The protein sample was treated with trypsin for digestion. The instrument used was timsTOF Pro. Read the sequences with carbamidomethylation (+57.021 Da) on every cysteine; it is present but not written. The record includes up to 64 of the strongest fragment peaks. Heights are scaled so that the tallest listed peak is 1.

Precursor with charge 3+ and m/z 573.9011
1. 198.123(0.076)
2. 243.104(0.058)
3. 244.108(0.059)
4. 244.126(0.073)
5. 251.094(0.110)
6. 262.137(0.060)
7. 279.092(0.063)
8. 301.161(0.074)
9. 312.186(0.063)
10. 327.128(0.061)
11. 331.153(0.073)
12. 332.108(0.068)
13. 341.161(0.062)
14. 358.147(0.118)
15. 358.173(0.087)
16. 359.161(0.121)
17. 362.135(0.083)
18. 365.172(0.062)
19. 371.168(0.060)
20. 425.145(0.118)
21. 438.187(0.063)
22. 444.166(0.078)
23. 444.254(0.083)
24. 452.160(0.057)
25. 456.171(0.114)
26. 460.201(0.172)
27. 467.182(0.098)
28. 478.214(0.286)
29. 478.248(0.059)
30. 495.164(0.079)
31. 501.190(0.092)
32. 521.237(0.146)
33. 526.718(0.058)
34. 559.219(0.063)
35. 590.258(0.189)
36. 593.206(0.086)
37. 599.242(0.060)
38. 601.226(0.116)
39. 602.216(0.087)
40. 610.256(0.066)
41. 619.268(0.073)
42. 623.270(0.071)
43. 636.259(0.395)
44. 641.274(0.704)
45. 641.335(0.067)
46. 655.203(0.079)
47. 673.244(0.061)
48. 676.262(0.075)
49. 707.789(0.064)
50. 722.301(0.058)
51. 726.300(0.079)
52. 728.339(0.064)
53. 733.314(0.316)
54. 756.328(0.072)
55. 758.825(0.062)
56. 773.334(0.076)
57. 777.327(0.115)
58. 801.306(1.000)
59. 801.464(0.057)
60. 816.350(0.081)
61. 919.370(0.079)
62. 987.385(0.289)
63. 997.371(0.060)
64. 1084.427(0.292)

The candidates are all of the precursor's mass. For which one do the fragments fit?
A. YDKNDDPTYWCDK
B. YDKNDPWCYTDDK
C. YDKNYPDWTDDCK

Best fit: B
Per candidate, the matched b and y ions number 5 for A, 11 for B and 2 for C.

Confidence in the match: 99%
Fragment assignments:
y2-H2O: 244.126
y2: 262.137
b2: 279.092
internal NDP: 327.128
internal TDD: 332.108
internal DKN: 358.173
y3-H2O: 359.161
internal CYT: 425.145
internal PWC: 444.166
b7(2+): 460.201
y4: 478.214
b4: 521.237
y5-H2O: 623.270
b5: 636.259
y5: 641.274
b6: 733.314
y6: 801.306
y7: 987.385
y8: 1084.427